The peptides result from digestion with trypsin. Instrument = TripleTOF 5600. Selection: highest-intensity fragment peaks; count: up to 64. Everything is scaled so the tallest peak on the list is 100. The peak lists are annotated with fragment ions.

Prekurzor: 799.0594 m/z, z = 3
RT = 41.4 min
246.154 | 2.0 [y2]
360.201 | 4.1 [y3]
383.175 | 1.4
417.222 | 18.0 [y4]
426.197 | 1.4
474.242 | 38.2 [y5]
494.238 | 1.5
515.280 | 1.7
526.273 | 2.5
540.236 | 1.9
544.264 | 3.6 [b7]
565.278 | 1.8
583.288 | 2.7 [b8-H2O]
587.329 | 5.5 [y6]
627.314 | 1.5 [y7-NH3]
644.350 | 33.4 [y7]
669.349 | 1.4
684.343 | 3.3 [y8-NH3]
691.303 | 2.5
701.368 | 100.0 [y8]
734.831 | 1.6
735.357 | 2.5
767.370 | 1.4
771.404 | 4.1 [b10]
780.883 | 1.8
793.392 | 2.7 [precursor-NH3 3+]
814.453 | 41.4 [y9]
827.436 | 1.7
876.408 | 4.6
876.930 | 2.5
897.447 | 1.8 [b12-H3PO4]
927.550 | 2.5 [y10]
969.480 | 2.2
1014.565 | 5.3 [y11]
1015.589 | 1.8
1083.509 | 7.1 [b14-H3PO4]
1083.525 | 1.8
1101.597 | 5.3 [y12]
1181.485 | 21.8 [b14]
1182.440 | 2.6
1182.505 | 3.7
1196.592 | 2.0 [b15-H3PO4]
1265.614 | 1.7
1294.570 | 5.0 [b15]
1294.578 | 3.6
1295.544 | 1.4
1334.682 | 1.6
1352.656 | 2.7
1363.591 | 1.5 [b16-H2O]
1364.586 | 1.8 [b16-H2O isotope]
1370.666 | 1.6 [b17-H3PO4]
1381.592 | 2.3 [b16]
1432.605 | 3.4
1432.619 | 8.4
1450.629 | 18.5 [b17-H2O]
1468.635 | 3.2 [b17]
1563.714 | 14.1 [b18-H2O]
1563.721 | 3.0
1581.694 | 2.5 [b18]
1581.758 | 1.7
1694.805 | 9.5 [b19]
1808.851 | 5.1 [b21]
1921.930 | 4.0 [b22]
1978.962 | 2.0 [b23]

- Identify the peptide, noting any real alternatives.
  AGSTGGLGGLGS(ph)ADLSSLLGGLGGNAR (prob. 0.98)

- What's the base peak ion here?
  m/z 701.368, ion y8, the last 8 residues (GGLGGNAR), charge 1+.

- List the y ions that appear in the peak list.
  y2, y3, y4, y5, y6, y7, y8, y9, y10, y11 and y12.

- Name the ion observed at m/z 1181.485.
  m/z 1181.485 is due to b14, that is, the first 14 residues (AGSTGGLGGLGSAD), charge 1+.